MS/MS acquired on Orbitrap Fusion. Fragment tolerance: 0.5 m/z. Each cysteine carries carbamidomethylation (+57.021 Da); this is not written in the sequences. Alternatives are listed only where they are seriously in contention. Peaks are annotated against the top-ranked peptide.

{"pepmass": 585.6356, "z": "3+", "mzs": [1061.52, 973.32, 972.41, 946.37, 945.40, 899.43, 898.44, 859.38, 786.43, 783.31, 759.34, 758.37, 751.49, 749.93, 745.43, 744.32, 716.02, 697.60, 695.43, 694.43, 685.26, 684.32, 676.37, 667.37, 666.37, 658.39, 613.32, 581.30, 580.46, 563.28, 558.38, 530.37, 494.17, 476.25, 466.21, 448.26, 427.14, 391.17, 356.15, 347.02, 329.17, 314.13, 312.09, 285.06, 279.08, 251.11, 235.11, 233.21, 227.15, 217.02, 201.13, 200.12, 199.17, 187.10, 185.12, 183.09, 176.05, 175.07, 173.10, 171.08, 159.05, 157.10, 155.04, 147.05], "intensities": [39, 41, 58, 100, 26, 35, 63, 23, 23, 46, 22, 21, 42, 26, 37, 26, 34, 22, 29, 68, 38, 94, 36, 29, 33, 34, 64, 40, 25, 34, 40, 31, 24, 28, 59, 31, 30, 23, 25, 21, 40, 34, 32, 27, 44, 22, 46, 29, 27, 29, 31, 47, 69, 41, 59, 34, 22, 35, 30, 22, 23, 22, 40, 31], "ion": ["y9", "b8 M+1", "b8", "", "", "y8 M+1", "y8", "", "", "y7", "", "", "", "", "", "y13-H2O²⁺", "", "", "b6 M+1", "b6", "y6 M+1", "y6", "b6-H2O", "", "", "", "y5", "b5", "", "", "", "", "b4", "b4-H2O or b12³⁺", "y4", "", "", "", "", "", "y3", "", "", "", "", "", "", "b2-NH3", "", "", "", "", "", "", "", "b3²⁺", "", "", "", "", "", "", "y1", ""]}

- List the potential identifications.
  1. K(+8)LDESIYDVAFHSSK(+8), probability 99%

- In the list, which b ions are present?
  b3, b4, b5, b6 and b8.

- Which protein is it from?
  Striatin-3 (STRN3, Q13033), residues 767 to 781.

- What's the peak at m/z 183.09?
  m/z 183.09 = b3²⁺; the first 3 residues (KLD), charge 2+.

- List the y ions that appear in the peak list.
  y1, y3, y4, y5, y6, y7, y8 and y9.